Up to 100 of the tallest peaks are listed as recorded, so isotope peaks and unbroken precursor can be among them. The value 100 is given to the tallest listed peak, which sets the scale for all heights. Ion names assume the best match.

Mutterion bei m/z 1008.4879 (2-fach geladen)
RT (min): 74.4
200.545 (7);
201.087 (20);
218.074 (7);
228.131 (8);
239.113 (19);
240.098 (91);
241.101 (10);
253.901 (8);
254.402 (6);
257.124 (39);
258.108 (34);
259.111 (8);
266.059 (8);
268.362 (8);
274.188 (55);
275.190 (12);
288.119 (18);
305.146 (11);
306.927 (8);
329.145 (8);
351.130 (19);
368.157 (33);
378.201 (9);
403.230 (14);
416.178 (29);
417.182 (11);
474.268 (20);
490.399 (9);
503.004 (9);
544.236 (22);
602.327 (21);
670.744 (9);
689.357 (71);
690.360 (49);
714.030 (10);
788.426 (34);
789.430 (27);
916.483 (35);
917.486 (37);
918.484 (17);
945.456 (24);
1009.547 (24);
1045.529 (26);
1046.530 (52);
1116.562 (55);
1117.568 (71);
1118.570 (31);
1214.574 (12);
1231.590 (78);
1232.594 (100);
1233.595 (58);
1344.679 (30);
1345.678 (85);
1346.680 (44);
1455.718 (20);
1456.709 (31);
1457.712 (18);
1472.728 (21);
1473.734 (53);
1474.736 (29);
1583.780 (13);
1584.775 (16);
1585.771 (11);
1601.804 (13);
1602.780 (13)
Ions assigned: 1232.59 (y(11) M+1), 1231.59 (y(11)), 1117.57 (y(10) M+1), 689.36 (y(6)), 1233.60 (y(11) M+2), 274.19 (y(2)), 1116.56 (y(10)), 690.36 (y(6) M+1), 917.49 (y(8) M+1), 916.48 (y(8)), 788.43 (y(7)), 1118.57 (y(10) M+2), 1344.68 (y(12)), 416.18 (b(4)), 789.43 (y(7) M+1), 1045.53 (y(9)), 544.24 (b(5)), 602.33 (y(5)), 1472.73 (y(13)), 474.27 (y(4)), 1455.72 (y(13)-NH3), 288.12 (b(3)), 918.48 (y(8) M+2), 1584.78 (y(14)-NH3 M+1), 403.23 (y(3)), 1583.78 (y(14)-NH3), 1214.57 (y(11)-NH3), 275.19 (y(2) M+1), 1585.77 (y(14)-NH3 M+2), 417.18 (b(4) M+1), 329.15 (internal-AEQ)
Putative IDs:
1) SAEQQQLDAEQVSQAEVR | 99%
Molecular formula: C81H134N26O34; Calculated monoisotopic mass: 2014.9556 Da; Mass error: +2.8 ppm; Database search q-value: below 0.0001; Protein: Outer membrane protein, putative (CT0107, Q8KG61); Protein positions: 329-346; Species: Chlorobaculum tepidum; Measured neutral mass: 2014.961 Da; Residues the ladder does not order: S1-E3, V17-R18

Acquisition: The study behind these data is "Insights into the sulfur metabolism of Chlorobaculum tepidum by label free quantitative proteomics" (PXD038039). Organism of origin: Chlorobaculum tepidum TLS. The protein sample was treated with trypsin for digestion. How were the ions fragmented? By HCD.